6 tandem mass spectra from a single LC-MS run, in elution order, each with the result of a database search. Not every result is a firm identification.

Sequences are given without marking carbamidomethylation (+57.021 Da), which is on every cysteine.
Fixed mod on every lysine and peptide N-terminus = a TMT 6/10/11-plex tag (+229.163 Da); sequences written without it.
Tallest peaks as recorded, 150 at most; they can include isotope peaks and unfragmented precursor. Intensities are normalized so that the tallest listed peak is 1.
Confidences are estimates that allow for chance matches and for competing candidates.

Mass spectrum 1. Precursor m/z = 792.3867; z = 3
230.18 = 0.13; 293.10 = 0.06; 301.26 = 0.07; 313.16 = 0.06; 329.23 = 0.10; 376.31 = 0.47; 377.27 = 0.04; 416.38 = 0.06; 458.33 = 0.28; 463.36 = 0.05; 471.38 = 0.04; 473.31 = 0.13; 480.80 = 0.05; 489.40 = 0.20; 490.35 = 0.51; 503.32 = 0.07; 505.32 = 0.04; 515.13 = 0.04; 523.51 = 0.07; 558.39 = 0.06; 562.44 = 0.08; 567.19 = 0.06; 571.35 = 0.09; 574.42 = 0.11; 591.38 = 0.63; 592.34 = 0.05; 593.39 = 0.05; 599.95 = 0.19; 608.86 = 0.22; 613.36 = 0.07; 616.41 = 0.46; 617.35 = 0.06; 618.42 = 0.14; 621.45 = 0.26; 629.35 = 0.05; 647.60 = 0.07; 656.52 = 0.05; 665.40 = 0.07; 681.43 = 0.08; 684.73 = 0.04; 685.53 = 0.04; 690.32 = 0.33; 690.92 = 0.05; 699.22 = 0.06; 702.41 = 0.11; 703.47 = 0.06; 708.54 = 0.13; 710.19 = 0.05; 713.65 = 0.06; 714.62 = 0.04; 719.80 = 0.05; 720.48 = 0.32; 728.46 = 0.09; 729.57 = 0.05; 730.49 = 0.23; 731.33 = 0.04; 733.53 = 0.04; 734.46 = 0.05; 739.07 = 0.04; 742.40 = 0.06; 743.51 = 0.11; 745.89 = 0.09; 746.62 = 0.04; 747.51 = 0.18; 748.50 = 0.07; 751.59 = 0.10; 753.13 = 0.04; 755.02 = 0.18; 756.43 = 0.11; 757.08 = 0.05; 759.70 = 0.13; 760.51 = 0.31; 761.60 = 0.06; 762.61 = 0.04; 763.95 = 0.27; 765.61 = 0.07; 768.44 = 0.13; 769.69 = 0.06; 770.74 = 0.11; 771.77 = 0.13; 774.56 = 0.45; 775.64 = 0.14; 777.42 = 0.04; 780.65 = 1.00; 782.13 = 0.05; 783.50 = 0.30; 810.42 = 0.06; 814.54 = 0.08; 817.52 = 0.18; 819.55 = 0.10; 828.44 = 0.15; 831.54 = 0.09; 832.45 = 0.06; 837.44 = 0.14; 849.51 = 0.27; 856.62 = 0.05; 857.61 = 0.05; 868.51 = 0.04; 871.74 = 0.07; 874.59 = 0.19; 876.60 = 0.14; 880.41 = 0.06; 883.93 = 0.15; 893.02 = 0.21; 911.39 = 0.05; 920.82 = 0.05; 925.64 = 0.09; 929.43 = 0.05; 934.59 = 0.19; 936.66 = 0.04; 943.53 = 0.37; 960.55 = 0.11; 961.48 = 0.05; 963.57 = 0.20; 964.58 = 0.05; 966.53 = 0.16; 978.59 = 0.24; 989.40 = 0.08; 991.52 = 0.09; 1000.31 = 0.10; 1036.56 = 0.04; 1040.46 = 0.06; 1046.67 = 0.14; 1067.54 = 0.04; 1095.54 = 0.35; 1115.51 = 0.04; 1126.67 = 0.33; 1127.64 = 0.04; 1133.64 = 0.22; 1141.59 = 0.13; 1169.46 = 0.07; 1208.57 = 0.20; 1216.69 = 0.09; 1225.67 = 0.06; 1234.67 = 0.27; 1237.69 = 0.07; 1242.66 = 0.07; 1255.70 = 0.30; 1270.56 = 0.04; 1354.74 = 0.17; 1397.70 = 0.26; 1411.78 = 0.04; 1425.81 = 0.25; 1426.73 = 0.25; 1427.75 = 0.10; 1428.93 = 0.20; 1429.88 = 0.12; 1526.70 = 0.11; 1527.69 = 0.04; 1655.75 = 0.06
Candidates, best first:
* CLINSGN(+0.98)GSTYEEETNK	0.98
Modified residues: deamidation on N7; Chemical formula: C93[13C]8H161N23[15N]2O38S; Monoisotopic mass: 2374.1364 Da; Protein's organism: Homo sapiens; Order taken from the database: C1-L2, N7-G8
Fragment annotation:
376.31 y1
490.35 y2
591.38 y3
720.48 y4
849.51 y5
978.59 y6
1141.59 y7
571.35 y7++
1242.66 y8
665.40 y9++
751.59 y11++
880.41 y14++
503.32 b2
616.41 b3
730.49 b4
817.52 b5
874.59 b6
1046.67 b8
1133.64 b9
1234.67 b10
1397.70 b11
1526.70 b12
763.95 b12++
1655.75 b13
828.44 b13++
893.02 b14++
943.53 b15++
473.31 y2-NH3
574.42 y3-NH3
960.55 y6-H2O
1225.67 y8-NH3
814.54 y13-H2O++
608.86 b10-H2O++
690.32 b11-H2O++
755.02 b12-H2O++
819.55 b13-H2O++
883.93 b14-H2O++
934.59 b15-H2O++
991.52 b16-H2O++
377.27 y1 M+1
592.34 y3 M+1
617.35 b3 M+1
731.33 b4 M+1
1527.69 b12 M+1

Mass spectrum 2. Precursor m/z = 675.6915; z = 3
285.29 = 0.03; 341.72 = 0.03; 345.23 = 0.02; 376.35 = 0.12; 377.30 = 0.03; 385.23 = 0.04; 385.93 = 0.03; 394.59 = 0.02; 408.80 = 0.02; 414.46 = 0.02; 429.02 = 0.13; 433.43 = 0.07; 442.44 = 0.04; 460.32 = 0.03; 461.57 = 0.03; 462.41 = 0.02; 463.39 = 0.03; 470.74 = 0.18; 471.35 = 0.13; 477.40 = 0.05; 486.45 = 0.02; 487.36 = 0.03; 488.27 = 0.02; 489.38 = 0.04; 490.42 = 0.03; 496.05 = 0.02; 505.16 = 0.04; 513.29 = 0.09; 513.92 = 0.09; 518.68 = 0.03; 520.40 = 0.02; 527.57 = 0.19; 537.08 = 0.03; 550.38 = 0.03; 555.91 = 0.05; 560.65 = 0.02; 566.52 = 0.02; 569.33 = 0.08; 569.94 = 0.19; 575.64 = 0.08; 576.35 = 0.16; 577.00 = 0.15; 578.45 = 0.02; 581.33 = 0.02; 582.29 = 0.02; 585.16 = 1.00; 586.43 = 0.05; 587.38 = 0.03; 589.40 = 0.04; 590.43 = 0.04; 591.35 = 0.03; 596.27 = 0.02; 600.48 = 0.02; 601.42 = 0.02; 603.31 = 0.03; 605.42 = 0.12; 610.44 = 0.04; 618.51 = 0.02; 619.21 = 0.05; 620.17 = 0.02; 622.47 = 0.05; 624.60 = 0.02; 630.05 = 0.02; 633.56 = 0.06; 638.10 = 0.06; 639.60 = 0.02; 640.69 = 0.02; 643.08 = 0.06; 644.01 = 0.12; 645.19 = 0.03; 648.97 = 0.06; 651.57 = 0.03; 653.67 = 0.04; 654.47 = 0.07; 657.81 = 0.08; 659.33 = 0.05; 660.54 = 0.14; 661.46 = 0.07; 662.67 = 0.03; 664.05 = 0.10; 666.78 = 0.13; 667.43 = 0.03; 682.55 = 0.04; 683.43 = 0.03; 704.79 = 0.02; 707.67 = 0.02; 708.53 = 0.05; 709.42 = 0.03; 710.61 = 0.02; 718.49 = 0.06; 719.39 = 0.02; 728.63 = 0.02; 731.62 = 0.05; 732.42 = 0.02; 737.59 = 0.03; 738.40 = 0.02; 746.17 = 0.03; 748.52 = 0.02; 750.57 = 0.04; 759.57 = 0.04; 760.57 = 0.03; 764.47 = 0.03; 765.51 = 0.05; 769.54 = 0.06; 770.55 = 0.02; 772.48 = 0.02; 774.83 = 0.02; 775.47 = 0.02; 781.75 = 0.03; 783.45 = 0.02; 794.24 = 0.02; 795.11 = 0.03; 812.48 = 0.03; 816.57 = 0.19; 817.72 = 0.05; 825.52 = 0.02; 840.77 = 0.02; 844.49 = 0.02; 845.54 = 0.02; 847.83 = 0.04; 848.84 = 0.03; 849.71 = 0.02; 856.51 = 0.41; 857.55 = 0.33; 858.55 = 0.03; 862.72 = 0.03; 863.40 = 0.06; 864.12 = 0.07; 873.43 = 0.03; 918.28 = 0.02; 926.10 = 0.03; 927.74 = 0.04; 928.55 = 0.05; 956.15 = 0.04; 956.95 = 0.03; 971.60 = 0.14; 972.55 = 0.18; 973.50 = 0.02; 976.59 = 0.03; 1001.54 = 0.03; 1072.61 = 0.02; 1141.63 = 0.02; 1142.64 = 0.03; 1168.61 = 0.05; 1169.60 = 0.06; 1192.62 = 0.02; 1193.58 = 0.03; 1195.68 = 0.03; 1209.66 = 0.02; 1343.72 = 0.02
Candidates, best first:
* DSHLSNGLDPVAETAIR as its M+1 isotope	0.70
* DSHLSN(+0.98)GLDPVAETAIR	0.25
Protein's organism: Homo sapiens
Fragment annotation, taking the likeliest candidate:
460.32 y4
589.40 y5
660.54 y6
759.57 y7
856.51 y8
429.02 y8++
971.60 y9
1141.63 y11
345.23 b1
569.33 b3
769.54 b5
470.74 b7++
527.57 b8++
1168.61 b9
585.16 b9++
376.35 b5-H2O++
661.46 y6 M+1
770.55 b5 M+1

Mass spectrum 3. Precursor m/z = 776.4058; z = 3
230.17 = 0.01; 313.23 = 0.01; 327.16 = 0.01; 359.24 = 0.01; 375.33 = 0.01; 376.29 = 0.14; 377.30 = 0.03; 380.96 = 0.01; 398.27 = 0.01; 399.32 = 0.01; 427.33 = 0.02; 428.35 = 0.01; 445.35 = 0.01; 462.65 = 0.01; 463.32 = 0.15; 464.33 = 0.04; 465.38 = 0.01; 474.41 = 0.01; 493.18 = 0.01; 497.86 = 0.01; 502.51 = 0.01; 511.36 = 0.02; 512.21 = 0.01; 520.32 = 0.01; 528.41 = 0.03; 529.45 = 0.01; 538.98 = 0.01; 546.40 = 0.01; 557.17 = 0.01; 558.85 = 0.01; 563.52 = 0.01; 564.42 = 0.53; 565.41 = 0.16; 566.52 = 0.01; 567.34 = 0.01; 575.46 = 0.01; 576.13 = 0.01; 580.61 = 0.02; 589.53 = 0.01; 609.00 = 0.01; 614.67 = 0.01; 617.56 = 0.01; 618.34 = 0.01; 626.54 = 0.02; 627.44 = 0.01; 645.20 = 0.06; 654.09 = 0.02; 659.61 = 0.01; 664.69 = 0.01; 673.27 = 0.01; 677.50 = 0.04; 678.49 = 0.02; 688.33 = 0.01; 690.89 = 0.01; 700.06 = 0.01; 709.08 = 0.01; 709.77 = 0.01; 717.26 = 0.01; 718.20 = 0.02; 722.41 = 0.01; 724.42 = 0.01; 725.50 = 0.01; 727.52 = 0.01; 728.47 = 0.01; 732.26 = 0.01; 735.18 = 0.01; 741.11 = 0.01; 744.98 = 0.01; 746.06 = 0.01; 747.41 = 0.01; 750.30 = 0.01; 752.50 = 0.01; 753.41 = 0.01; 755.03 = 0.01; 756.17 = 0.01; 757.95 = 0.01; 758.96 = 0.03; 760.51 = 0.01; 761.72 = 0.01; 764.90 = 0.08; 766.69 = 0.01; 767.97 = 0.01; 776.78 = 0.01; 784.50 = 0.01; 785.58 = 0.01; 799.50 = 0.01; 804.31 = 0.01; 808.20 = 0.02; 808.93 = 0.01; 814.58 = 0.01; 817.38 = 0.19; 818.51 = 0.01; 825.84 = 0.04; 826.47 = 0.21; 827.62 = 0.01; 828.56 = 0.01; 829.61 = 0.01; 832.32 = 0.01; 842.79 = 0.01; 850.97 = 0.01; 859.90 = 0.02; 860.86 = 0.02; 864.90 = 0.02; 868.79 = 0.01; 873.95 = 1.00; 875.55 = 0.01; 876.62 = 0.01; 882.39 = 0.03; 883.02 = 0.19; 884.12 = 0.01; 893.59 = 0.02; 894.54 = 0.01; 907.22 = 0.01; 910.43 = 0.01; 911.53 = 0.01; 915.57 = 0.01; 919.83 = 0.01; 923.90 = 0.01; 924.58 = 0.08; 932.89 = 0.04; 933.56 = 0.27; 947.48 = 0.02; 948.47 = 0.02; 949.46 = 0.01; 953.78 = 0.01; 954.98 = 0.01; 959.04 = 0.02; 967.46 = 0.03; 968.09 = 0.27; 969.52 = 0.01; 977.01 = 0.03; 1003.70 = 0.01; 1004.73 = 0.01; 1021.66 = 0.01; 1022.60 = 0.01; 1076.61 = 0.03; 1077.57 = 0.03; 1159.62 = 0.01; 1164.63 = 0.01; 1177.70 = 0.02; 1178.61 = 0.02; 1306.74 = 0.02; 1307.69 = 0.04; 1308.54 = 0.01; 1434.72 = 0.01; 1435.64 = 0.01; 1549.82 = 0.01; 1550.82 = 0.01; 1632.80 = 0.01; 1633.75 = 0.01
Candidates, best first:
* PALDTGYETEQDTITSK	0.99
Modified residues: only the fixed ones; Chemical formula: C95[13C]8H165N21[15N]2O37; Monoisotopic mass: 2326.1946 Da; Protein's organism: Homo sapiens; Order taken from the database: P1-Y7, T9-E10, D12-T13
Fragment annotation:
376.29 y1
463.32 y2
564.42 y3
677.50 y4
947.48 b7
1076.61 b8
1306.74 b10
718.20 b11++
825.84 b13++
882.39 b14++
932.89 b15++
967.46 b16-H2O++
817.38 b13-H2O++ or b13-NH3++
377.30 y1 M+1
464.33 y2 M+1
565.41 y3 M+1
678.49 y4 M+1
948.47 b7 M+1

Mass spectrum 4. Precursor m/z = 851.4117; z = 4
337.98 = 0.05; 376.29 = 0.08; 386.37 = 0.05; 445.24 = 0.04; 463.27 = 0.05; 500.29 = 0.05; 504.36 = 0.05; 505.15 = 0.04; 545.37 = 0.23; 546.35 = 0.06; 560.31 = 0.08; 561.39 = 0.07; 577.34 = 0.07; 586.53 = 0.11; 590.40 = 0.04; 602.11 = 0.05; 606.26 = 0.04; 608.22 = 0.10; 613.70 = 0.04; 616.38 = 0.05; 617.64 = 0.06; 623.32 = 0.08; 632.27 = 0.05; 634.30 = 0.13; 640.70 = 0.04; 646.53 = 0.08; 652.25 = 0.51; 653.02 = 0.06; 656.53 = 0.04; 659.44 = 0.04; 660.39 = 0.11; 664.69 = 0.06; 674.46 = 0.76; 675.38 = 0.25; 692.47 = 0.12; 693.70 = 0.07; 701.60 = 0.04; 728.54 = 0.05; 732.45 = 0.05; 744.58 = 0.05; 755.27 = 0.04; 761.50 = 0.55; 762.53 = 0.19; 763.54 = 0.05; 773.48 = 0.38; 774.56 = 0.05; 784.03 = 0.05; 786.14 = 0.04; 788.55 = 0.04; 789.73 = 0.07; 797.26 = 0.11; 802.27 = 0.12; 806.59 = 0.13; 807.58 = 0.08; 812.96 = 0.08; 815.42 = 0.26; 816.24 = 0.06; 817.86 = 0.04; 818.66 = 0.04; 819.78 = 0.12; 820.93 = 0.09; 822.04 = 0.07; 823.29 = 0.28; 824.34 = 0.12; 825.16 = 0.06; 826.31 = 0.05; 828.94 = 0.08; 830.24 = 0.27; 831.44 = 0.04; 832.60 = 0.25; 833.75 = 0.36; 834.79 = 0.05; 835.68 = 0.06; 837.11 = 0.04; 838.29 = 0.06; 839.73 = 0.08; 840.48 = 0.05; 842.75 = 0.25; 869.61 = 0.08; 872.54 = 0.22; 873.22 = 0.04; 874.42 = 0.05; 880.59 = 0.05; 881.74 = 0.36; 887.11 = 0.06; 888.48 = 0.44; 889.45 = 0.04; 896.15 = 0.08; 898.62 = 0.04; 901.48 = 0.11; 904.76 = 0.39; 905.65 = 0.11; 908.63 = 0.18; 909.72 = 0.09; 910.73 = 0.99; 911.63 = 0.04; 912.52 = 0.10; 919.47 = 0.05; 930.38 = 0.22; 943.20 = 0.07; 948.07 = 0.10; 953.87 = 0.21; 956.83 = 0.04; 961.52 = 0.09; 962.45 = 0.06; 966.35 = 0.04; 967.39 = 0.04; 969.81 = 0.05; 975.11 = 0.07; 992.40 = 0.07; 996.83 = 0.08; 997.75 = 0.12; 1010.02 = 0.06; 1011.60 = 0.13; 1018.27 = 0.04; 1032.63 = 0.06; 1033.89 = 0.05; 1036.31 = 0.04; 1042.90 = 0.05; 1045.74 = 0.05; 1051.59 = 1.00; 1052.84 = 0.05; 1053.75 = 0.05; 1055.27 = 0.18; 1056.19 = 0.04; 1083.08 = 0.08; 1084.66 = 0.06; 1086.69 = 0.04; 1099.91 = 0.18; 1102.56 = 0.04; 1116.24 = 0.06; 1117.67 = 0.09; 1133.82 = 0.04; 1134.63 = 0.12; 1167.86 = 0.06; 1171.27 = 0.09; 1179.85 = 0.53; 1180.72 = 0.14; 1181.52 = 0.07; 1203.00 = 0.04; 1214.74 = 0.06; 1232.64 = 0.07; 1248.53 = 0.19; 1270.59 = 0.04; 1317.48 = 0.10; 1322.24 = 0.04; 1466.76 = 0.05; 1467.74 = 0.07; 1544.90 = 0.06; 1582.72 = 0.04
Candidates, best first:
* SLN(+0.98)NFCSQIGDDRPISYCHFSPNSK	0.85
* SLNN(+0.98)FCSQIGDDRPISYCHFSPNSK	0.10
Modified residues: deamidation on N3; Chemical formula: C141[13C]8H226N38[15N]2O47S2; Monoisotopic mass: 3401.6175 Da; Protein's organism: Homo sapiens; Order taken from the database: S1-N3, C6-I9, G10-D11, P14-Y17
Fragment annotation, taking the likeliest candidate:
376.29 y1
463.27 y2
577.34 y3
674.46 y4
761.50 y5
908.63 y6
1045.74 y7
833.75 y12++
608.22 y13+++
646.53 y14+++
1055.27 y16++
953.87 y22+++
545.37 b3
659.44 b4
806.59 b5
1466.76 b11
1099.91 b17++
1179.85 b18++
1248.53 b19++
832.60 b19+++
881.74 b20+++
910.73 b21+++
546.35 b3 M+1
675.38 y4 M+1
762.53 y5 M+1
807.58 b5 M+1
909.72 y6 M+1

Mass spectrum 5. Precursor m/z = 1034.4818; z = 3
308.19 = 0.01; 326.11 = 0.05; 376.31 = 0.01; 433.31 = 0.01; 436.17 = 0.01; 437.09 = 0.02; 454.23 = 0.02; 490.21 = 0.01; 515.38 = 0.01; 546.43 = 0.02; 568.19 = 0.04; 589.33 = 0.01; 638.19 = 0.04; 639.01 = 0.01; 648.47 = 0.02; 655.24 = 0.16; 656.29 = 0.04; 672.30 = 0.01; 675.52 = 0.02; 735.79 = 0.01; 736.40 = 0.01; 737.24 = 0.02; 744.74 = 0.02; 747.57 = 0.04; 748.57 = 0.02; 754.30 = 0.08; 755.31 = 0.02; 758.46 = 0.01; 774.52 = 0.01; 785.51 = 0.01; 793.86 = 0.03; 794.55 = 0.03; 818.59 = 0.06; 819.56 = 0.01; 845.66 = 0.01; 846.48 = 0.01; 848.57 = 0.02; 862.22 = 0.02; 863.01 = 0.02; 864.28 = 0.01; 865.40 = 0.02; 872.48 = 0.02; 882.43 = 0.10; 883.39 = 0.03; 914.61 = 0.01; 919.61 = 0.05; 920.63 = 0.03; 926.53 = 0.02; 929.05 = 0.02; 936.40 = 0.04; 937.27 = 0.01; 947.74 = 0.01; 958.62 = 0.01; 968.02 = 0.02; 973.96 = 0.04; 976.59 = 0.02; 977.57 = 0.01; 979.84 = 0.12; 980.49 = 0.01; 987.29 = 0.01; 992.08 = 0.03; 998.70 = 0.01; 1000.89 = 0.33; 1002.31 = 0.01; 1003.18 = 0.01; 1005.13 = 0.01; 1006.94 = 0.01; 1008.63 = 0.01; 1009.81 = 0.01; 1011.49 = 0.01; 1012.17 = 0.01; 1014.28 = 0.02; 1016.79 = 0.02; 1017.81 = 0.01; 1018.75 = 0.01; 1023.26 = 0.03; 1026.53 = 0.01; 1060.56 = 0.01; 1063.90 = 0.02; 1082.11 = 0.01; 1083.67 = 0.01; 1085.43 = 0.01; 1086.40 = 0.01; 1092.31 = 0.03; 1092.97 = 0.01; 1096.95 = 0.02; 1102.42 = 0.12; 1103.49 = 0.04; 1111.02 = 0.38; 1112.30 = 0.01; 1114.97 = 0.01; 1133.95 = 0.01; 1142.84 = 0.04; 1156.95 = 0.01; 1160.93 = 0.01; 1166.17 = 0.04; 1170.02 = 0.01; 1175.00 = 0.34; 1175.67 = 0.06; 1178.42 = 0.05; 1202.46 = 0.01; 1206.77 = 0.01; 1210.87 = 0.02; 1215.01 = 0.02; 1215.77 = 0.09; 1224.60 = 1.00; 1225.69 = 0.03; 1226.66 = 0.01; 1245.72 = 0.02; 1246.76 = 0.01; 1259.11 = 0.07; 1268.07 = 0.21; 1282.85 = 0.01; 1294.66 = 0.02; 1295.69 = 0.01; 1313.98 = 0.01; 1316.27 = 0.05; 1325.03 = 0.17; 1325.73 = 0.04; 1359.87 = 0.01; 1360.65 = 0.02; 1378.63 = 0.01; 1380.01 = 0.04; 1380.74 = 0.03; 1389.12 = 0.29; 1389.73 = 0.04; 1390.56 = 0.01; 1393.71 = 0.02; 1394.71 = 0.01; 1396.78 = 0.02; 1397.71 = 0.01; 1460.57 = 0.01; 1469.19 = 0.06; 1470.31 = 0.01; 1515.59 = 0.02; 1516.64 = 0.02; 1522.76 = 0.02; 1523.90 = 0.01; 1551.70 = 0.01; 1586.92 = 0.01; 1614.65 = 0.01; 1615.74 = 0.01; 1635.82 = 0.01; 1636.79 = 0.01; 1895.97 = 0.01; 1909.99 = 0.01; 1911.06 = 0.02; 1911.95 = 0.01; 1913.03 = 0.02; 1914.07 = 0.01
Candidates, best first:
* FVTAVATGGPDNQVHFEGYQVSNQCM(+15.99)	0.99
Modified residues: oxidation on M26; Chemical formula: C131[13C]4H202N35[15N]O44S2; Monoisotopic mass: 3100.4222 Da; Protein's organism: Homo sapiens; Peptide ends: one end was not made by the enzyme; Order taken from the database: F1-A4, G9-D11, N12-V14, H15-E17, G18-Y19, C25-M26
Fragment annotation:
326.11 y2
454.23 y3
568.19 y4
655.24 y5
754.30 y6
882.43 y7
1102.42 y9
1515.59 y12
929.05 y15++
648.47 b4
747.57 b5
818.59 b6
919.61 b7
976.59 b8
1000.89 b17++
1111.02 b19++
1175.00 b20++
1224.60 b21++
1268.07 b22++
1325.03 b23++
1389.12 b24++
638.19 y5-NH3
865.40 y7-NH3
639.01 y5-NH3 M+1
656.29 y5 M+1
748.57 b5 M+1
755.31 y6 M+1
819.56 b6 M+1
883.39 y7 M+1
920.63 b7 M+1
977.57 b8 M+1
1103.49 y9 M+1
1516.64 y12 M+1

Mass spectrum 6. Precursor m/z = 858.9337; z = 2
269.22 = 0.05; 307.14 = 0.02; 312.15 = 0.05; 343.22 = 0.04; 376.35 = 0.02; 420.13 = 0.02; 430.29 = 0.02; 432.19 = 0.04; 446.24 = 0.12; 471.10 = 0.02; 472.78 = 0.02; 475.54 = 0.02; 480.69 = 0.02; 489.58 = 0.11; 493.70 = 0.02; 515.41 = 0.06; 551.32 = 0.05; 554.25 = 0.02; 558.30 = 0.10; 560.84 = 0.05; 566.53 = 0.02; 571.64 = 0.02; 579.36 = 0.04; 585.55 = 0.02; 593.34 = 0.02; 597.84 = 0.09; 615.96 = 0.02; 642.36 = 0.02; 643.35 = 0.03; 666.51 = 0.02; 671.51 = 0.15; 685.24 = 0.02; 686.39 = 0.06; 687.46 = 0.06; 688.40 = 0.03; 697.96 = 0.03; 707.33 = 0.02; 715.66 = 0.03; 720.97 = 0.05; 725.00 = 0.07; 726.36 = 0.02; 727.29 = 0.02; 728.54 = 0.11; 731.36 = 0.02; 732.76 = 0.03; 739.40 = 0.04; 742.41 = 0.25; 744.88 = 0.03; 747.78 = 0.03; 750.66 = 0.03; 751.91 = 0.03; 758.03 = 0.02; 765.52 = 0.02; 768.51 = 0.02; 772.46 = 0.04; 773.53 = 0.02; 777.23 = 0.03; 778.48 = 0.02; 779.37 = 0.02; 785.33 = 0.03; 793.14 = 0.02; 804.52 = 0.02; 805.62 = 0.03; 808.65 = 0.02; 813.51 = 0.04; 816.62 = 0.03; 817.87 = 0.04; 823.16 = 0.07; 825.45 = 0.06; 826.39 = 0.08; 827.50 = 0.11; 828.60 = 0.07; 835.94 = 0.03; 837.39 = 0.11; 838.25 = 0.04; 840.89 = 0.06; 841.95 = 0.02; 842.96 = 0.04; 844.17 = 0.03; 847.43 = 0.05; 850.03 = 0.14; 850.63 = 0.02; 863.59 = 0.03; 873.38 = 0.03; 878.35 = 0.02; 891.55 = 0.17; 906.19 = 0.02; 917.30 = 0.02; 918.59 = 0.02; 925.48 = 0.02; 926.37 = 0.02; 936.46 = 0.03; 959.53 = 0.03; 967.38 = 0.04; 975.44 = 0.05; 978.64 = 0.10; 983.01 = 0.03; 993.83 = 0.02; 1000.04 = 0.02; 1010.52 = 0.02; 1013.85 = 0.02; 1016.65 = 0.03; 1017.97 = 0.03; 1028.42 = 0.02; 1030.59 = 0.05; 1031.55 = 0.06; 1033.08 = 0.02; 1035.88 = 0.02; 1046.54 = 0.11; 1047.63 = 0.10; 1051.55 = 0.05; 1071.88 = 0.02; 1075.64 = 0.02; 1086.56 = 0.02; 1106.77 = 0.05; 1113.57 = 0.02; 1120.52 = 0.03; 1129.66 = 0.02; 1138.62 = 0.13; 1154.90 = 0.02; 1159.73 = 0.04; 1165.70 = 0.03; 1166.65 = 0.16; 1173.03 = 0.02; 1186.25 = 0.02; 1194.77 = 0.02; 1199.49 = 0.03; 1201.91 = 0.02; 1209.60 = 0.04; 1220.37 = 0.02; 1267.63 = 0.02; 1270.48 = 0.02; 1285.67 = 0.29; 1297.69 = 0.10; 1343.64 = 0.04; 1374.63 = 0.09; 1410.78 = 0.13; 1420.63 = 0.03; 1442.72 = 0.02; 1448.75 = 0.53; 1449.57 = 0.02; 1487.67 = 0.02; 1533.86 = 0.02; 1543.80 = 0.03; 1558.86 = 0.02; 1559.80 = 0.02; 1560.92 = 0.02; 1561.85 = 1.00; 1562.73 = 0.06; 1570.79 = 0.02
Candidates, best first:
* ISQLGYSCFYIH	0.99
Modified residues: only the fixed ones; Chemical formula: C77[13C]4H118N17[15N]O21S; Monoisotopic mass: 1715.8544 Da; Protein's organism: Homo sapiens; Peptide ends: one end was not made by the enzyme; Order taken from the database: S2-Q3
Fragment annotation:
269.22 y2
432.19 y3
579.36 y4
739.40 y5
826.39 y6
1046.54 y8
1374.63 y11
343.22 b1
558.30 b3
671.51 b4
728.54 b5
891.55 b6
978.64 b7
1138.62 b8
1285.67 b9
1448.75 b10
1561.85 b11
1120.52 b8-H2O
1267.63 b9-H2O
1543.80 b11-H2O
863.59 a6
850.03 precursor-H2O++
1449.57 b10 M+1
1562.73 b11 M+1

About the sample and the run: The material is from Homo sapiens. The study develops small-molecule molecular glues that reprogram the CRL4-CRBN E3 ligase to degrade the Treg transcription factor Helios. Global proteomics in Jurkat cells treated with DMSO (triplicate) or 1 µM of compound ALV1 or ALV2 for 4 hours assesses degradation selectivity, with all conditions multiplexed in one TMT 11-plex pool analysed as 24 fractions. Enzyme used for proteolysis: trypsin. Data were collected with CID fragmentation on Orbitrap Fusion Lumos. Fragment masses are of low resolution, good to about 0.5 m/z.